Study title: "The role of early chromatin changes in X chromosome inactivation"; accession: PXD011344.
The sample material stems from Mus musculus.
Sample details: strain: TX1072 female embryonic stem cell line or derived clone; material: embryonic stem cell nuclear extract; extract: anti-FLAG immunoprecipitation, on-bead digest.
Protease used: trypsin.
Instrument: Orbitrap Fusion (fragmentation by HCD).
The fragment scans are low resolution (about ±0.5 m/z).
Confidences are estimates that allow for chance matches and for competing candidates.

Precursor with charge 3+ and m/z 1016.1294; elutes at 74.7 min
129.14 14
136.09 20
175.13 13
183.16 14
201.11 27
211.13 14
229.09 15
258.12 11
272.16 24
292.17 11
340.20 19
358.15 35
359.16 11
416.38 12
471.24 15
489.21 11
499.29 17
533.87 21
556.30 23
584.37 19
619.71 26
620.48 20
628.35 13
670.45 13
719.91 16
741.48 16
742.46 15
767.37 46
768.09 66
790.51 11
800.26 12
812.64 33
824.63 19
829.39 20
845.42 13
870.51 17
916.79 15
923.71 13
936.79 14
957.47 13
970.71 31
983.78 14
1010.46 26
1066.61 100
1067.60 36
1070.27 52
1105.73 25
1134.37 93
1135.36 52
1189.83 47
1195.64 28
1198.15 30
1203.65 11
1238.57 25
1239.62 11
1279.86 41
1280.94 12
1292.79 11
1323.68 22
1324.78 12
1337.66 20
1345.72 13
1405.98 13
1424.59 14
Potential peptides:
#1 EVEMYQGAAQYENPPHIYALADSMYR	confident
Error: +0.9 ppm; Bonds covered: 13 of 25; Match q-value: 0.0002; Order not fixed by the main ion series: E1-V2, A9-Q10, Y11-E12, H16-D22, S23-Y25
Explained peaks: 136.09 immonium Y; 175.13 y1; 201.11 a2; 211.13 b2-H2O; 229.09 b2; 340.20 b3-H2O; 358.15 b3; 359.16 b3 iso1; 471.24 b4-H2O; 489.21 b4; 556.30 y4; 670.45 y11^2+; 767.37 y13^2+; 824.63 y14^2+; 845.42 b15-H2O^2+; 970.71 y16^2+; 1010.46 parent-H2O^3+; 1070.27 y18^2+; 1105.73 y19^2+; 1134.37 y20^2+; 1198.15 y21^2+; 1279.86 y22^2+